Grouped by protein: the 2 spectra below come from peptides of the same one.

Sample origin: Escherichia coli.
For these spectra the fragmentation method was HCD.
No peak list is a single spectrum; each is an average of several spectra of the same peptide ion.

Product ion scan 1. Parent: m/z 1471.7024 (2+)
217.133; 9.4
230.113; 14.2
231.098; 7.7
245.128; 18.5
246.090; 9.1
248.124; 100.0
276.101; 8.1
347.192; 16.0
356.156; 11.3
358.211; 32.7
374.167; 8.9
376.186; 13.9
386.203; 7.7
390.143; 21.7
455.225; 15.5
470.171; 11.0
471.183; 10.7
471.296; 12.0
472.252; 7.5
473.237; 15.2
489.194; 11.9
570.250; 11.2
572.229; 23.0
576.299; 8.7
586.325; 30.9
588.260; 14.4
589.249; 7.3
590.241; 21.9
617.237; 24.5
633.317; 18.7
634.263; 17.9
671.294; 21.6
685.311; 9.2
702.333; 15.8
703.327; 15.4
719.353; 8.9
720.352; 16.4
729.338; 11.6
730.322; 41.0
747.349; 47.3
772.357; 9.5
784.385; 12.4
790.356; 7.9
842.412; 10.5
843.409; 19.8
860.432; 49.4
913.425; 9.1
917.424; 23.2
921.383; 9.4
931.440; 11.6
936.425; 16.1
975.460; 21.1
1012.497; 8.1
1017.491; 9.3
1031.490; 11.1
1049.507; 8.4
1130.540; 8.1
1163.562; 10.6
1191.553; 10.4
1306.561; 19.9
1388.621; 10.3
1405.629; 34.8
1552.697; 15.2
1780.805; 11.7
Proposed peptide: SGMNPFLLDSEDVFIDLLTDSGTGAVTQ
Match probability: 0.99
Peak annotations: internal-PF-CO = 217.133, y(2)-H2O = 230.113, y(2)-NH3 = 231.098, internal-PF = 245.128, internal-MN = 246.090, y(2) = 248.124, b(3) = 276.101, y(3) = 347.192, internal-PFL = 358.211, internal-FID = 376.186, b(4) = 390.143, b(5)-NH3 = 470.171, internal-PFLL = 471.296, internal-NPFL = 472.252, y(6) = 576.299, internal-PFLLD = 586.325, b(6)-NH3 = 617.237, y(7) = 633.317, b(6) = 634.263, y(8)-NH3 = 703.327, a(7) = 719.353, y(8) = 720.352, b(7)-H2O = 729.338, b(7)-NH3 = 730.322, b(7) = 747.349, b(8)-NH3 = 843.409, b(8) = 860.432, y(10) = 936.425, b(9) = 975.460, y(11)-H2O = 1031.490, y(11) = 1049.507, b(12) = 1306.561, b(13) = 1405.629, b(14) = 1552.697, b(16) = 1780.805

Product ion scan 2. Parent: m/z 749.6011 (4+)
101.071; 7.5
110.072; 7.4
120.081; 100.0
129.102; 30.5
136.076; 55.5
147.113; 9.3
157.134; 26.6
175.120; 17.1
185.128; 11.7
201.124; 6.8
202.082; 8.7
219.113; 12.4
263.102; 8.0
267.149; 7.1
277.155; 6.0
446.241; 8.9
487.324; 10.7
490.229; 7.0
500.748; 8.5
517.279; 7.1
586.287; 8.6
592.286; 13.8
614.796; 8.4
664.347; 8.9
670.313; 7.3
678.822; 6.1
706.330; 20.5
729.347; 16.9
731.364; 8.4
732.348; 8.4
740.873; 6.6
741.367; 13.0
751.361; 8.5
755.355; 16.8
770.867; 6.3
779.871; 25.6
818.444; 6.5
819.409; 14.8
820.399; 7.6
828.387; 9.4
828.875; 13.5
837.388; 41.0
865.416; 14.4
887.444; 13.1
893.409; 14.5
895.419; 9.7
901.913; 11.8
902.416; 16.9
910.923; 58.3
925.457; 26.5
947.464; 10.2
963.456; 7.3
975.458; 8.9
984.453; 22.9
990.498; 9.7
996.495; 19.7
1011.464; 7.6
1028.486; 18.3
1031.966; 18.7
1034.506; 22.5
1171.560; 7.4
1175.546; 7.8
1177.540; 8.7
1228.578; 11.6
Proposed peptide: SKMVAFSNYFFDTTQGHSQINGC[Carbamidomethyl]TVR
Match probability: 0.99
Peak annotations: Imm-Q = 101.071, Imm-H = 110.072, Imm-F = 120.081, Imm-Y = 136.076, y(1) = 175.120, internal-TV = 201.124, internal-SN = 202.082, internal-AF = 219.113, internal-FD = 263.102, b(4) = 446.241, b(5) = 517.279, y(10) 2+ = 586.287, y(5) = 592.286, y(11) 2+ = 614.796, b(6) = 664.347, y(12)-NH3 2+ = 670.313, y(12) 2+ = 678.822, y(6) = 706.330, y(13) 2+ = 729.347, y(14)-H2O 2+ = 770.867, y(14) 2+ = 779.871, y(7) = 819.409, y(7) iso1 = 820.399, y(15)-H2O 2+ = 828.387, y(15)-NH3 2+ = 828.875, y(15) 2+ = 837.388, b(8) = 865.416, y(16)-H2O 2+ = 901.913, y(16)-NH3 2+ = 902.416, y(16) 2+ = 910.923, y(8) = 947.464, y(17)-H2O 2+ = 975.458, y(17) 2+ = 984.453, b(9)-NH3 = 1011.464, b(9) = 1028.486, y(9) = 1034.506, y(10) = 1171.560, b(10) = 1175.546, y(11) = 1228.578

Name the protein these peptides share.
Tryptophanase (tnaA, P0A853).

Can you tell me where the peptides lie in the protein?
SGMNPFLLDSEDVFIDLLTDSGTGAVTQ (34-61), SKMVAFSNYFFDTTQGHSQINGCTVR (126-151).

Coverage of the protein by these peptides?
The peptides include 54 of the 471 residues of the protein (11%).